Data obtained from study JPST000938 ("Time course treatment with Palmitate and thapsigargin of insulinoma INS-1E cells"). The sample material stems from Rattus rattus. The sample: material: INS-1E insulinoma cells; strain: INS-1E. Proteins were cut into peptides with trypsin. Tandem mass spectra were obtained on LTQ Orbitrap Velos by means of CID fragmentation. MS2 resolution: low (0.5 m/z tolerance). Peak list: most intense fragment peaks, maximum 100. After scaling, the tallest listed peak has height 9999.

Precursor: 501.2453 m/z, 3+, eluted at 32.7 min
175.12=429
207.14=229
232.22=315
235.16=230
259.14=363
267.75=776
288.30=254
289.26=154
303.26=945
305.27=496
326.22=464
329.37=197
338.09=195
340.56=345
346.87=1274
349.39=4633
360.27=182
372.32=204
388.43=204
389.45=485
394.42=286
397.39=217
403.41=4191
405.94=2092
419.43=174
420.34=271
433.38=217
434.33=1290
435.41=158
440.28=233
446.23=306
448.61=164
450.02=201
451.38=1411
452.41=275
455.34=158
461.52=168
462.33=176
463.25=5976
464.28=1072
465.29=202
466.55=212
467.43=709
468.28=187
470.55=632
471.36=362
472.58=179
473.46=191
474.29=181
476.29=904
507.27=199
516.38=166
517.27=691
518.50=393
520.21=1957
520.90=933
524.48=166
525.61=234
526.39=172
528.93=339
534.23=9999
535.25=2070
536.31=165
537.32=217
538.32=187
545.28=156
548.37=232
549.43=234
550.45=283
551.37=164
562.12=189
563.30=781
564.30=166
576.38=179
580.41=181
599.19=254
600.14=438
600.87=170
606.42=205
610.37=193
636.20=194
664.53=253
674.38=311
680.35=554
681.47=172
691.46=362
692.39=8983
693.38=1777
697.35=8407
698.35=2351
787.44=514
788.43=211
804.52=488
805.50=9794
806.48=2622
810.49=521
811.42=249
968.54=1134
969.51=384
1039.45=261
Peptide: (itraq8)-EEELYAC(cam)QR
Assignment confidence: 0.99
Close rivals: nothing close
PTMs: an iTRAQ 8-plex tag on the N-terminus and carbamidomethylation on C7 | Monoisotopic mass: 1500.7185 Da | Error: -3.0 ppm | Protein: Transmembrane protein 59 (Tmem59, D3ZTP3) | Protein positions: 64-72 | Observed mass: 1500.714 Da | Residues the ladder does not order: none
Ion assignments:
175.12  y1
267.75  y4^2
303.26  y2
346.87  b3^2
349.39  y5^2
403.41  b4^2
405.94  y6^2
434.33  b1
435.41  b1+i
446.23  y3-NH3
463.25  y3
464.28  y3+i
517.27  y4-NH3
520.21  b6^2
534.23  y4
535.25  y4+i
563.30  b2
564.30  b2+i
674.38  b3-H2O
680.35  y5-NH3
681.47  y5-NH3+i
692.39  b3
693.38  b3+i
697.35  y5
698.35  y5+i
787.44  b4-H2O
788.43  b4-H2O+i
805.50  b4
806.48  b4+i
810.49  y6
811.42  y6+i
968.54  b5
969.51  b5+i